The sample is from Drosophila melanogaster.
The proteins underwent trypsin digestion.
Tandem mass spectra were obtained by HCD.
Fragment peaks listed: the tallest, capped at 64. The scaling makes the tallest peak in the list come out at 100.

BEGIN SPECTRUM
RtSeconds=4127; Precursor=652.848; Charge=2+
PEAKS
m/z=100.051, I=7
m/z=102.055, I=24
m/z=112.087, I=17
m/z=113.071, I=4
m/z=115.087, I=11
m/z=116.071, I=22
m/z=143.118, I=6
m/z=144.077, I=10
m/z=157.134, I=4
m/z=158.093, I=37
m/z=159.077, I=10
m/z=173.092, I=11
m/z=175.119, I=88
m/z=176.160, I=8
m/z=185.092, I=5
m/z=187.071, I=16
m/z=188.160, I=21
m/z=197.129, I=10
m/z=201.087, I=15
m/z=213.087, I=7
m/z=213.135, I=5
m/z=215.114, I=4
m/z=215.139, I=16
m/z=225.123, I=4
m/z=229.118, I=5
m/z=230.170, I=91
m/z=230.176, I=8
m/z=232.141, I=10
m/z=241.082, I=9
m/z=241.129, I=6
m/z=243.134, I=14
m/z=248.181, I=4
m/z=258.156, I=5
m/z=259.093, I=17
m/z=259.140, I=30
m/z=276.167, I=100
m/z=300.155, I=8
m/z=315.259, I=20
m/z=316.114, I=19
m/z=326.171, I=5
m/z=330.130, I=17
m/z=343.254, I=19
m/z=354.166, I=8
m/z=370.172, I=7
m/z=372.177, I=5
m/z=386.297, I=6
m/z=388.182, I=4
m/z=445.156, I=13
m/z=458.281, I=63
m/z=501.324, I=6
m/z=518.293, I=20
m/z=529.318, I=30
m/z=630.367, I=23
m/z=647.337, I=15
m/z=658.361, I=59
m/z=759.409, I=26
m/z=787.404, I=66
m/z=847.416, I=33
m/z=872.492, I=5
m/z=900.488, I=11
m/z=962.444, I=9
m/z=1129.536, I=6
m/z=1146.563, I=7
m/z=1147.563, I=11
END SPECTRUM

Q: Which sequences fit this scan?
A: (tmt)-LDAEELETR (99%)

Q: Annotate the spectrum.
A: E immonium 102.055, R-NH3 immonium 112.087, y1-NH3 158.093, internal DA-CO 159.077, internal AE-CO 173.092, y1 175.119, internal DA 187.071, internal AE 201.087, internal EL-CO 215.139, internal EL-H2O 225.123, whole tag 230.170, internal EE-H2O 241.082, internal EL 243.134, y2-H2O 258.156, internal EE 259.093, y2-NH3 259.140, y2 276.167, a1 315.259, internal DAE 316.114, internal AEE 330.130, b1 343.254, internal EEL-H2O 354.166, internal EEL 372.177, y3-NH3 388.182, internal DAEE 445.156, b2 458.281, a3 501.324, y4 518.293, b3 529.318, a4 630.367, y5 647.337, b4 658.361, a5 759.409, b5 787.404, y7 847.416, a6 872.492, b6 900.488, y8 962.444

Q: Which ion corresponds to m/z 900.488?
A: The signal at m/z 900.488 corresponds to b6, namely the first 6 residues (LDAEEL), charge 1+.

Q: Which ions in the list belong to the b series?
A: b1, b2, b3, b4, b5 and b6.